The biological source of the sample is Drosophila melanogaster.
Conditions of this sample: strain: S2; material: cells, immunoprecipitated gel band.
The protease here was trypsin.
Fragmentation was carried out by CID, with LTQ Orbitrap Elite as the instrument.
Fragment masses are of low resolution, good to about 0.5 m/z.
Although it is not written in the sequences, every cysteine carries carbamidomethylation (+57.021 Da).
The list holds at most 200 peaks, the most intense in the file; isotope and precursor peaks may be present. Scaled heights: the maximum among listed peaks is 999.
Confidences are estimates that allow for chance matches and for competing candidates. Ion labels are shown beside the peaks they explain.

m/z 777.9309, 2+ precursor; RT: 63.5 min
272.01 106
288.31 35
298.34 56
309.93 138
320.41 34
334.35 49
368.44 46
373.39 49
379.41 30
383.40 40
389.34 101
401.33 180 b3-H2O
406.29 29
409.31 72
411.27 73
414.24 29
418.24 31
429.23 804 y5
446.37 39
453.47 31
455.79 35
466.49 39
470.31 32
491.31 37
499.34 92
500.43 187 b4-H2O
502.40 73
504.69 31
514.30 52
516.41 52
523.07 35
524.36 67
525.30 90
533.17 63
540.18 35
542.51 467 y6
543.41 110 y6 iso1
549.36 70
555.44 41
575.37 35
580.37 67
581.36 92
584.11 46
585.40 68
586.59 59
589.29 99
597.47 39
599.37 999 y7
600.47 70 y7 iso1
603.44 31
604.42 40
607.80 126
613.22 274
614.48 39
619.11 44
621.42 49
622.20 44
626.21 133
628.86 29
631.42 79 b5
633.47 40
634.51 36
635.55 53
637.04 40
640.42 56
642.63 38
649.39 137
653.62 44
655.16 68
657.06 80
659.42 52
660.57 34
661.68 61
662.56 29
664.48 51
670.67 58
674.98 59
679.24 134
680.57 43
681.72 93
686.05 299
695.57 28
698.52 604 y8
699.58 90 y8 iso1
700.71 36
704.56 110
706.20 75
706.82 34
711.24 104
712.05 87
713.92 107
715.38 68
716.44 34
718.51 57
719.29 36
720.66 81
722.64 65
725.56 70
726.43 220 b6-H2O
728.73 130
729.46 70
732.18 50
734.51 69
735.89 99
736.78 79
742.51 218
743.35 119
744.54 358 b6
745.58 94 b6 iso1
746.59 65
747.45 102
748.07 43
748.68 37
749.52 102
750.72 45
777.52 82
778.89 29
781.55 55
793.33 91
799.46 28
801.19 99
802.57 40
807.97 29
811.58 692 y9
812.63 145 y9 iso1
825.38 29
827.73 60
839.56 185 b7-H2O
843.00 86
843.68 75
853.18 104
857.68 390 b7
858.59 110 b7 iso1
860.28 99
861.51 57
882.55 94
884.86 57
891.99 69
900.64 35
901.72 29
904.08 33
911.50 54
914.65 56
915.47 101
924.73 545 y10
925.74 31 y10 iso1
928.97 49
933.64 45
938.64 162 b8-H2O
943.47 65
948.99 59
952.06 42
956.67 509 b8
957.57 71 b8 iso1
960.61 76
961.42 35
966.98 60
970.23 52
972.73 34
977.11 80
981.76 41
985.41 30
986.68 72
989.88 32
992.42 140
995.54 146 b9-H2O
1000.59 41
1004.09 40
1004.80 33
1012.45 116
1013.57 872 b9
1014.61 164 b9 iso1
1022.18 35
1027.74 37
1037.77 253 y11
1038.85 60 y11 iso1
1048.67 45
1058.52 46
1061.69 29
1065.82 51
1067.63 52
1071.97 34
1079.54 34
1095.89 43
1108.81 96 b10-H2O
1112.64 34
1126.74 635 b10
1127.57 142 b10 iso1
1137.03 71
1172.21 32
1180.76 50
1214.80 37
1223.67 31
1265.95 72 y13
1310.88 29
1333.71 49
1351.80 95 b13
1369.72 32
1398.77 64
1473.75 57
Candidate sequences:
1. ECEVILLVGLPGAGK (high)
Modifications: only the fixed ones
Chemical formula: C69H119N17O21S
Monoisotopic mass: 1553.8487 Da
Cleavages seen: 9 of 14
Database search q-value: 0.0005
Precursor neutral mass: 1553.847 Da
Order not fixed by the main ion series: E1-C2, E3-V4, P11-A13, G14-K15